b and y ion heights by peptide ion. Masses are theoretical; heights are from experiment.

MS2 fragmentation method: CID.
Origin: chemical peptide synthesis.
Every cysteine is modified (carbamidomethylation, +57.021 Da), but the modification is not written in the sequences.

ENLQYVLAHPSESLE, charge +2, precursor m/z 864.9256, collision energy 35
798.363|1000 [y7]
791.399|949 [b14^2]
661.304|872 [y6]
747.367|487 [b6]
648.299|385 [b5]
800.404|359 [y14^2]
743.383|308 [y13^2]
734.857|231 [b13^2]
691.341|154 [b12^2]
485.235|128 [b4]
541.280|128 [y10^2]
357.177|103 [b3]
534.777|103 [b9^2]
686.841|103 [y12^2]
348.177|77 [y3]
564.251|77 [y5]
477.219|51 [y4]
583.304|51 [b10^2]
626.820|51 [b11^2]
869.400|51 [y8]
261.145|26 [y2]

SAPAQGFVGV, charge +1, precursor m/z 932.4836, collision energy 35
774.414|1000 [y8]
758.383|440 [b8]
815.405|170 [b9]
659.315|130 [b7]
606.325|70 [y6]
455.225|20 [b5]
512.246|20 [b6]

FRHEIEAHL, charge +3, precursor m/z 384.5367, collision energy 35
510.754|1000 [b8^2]
469.241|927 [y4]
285.643|891 [b4^2]
342.185|782 [b5^2]
442.225|764 [b7^2]
441.236|709 [b3]
406.706|582 [b6^2]
570.278|509 [b4]
582.325|455 [y5]
340.198|364 [y3]
883.442|291 [b7]
269.161|255 [y2]
424.717|255 [y7^2]
221.121|236 [b3^2]
304.177|218 [b2]
132.102|182 [y1]
291.666|127 [y5^2]
502.767|109 [y8^2]
711.367|91 [y6]
812.405|73 [b6]
683.362|55 [b5]
356.187|36 [y6^2]

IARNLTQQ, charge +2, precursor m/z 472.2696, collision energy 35
797.463|1000 [b7]
669.404|600 [b6]
568.357|400 [b5]
376.183|250 [y3]
147.076|220 [y1]
455.272|190 [b4]
275.135|140 [y2]
399.235|130 [b7^2]
759.411|130 [y6]
341.230|120 [b3]
603.310|60 [y5]
415.728|50 [y7^2]
185.128|40 [b2]
335.206|30 [b6^2]
830.448|30 [y7]
228.140|20 [b4^2]
489.267|20 [y4]

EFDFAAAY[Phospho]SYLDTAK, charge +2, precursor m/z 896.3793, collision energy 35
1182.508|1000 [y10]
1111.471|790 [y9]
1040.434|670 [y8]
797.404|390 [y7]
1253.545|330 [y11]
591.758|240 [y10^2]
752.325|200 [b7]
520.720|180 [y8^2]
681.288|170 [b6]
610.251|160 [b5]
710.372|160 [y6]
995.355|160 [b8]
434.225|130 [y4]
1358.534|130 [b11]
831.858|110 [y14^2]
547.309|90 [y5]
700.810|90 [y12^2]
1400.613|70 [y12]
758.324|60 [y13^2]
392.145|50 [b3]
1082.387|50 [b9]
1515.640|50 [y13]
539.214|40 [b4]
1245.450|40 [b10]
1473.561|40 [b12]
319.198|30 [y3]
1645.646|30 [b14]
399.206|20 [y7^2]
556.239|20 [y9^2]
627.276|20 [y11^2]
1574.609|20 [b13]

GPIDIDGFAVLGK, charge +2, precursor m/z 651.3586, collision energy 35
806.441|1000 [y8]
1034.552|710 [y10]
691.414|380 [y7]
919.525|370 [y9]
496.277|290 [b5]
1098.583|190 [b11]
317.218|180 [y3]
611.304|180 [b6]
985.499|180 [b10]
383.193|170 [b4]
487.324|120 [y5]
1147.636|120 [y11]
416.287|90 [y4]
268.166|70 [b3]
634.392|70 [y6]
815.393|70 [b8]
886.430|70 [b9]
204.134|60 [y2]
622.848|50 [y12^2]
574.322|30 [y11^2]
1155.604|30 [b12]
668.325|10 [b7]

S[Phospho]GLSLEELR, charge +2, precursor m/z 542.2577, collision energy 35
746.404|1000 [y6]
338.111|620 [b3]
659.372|260 [y5]
288.203|210 [y2]
417.246|200 [y3]
425.143|180 [b4]
175.119|90 [y1]
667.270|80 [b6]
796.312|50 [b7]
909.396|50 [b8]
373.706|40 [y6^2]
225.027|30 [b2]
330.190|20 [y5^2]
430.248|20 [y7^2]
458.759|20 [y8^2]
546.288|10 [y4]
859.488|10 [y7]